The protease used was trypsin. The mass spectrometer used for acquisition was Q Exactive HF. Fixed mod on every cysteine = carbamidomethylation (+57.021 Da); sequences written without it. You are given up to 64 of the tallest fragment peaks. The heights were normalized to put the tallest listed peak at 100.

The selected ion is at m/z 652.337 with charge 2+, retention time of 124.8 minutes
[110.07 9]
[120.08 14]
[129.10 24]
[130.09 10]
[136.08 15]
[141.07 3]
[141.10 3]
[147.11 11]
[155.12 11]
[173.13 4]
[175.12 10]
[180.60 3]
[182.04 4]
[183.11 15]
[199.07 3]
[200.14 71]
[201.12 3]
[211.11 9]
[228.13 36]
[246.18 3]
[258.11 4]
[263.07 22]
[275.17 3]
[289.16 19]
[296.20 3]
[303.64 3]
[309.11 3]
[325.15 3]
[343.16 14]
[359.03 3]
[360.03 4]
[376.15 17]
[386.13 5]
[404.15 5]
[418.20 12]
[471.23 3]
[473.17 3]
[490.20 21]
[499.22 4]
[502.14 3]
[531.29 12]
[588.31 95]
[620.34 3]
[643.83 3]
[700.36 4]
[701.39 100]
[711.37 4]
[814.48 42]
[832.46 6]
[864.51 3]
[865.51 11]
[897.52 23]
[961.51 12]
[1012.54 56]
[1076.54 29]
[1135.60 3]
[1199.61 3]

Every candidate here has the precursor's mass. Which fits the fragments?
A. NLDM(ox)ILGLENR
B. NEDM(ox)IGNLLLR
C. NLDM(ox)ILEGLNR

Answer: A (NLDM(ox)ILGLENR). Matched ions (b and y): 12 for A, 1 for B and 10 for C.

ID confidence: secure, 99%
Assigned peaks: 175.12 (y1), 289.16 (y2), 418.20 (y3), 531.29 (y4), 588.31 (y5), 701.39 (y6), 814.48 (y7), 961.51 (y8), 1076.54 (y9), 228.13 (b2), 343.16 (b3), 490.20 (b4), 897.52 (y8-CH4SO), 1012.54 (y9-CH4SO), 211.11 (b2-NH3), 325.15 (b3-H2O), 473.17 (b4-NH3), 200.14 (a2), 620.34 (precursor-CH4SO²⁺), 263.07 (internal DM(ox)), 376.15 (internal LDM(ox))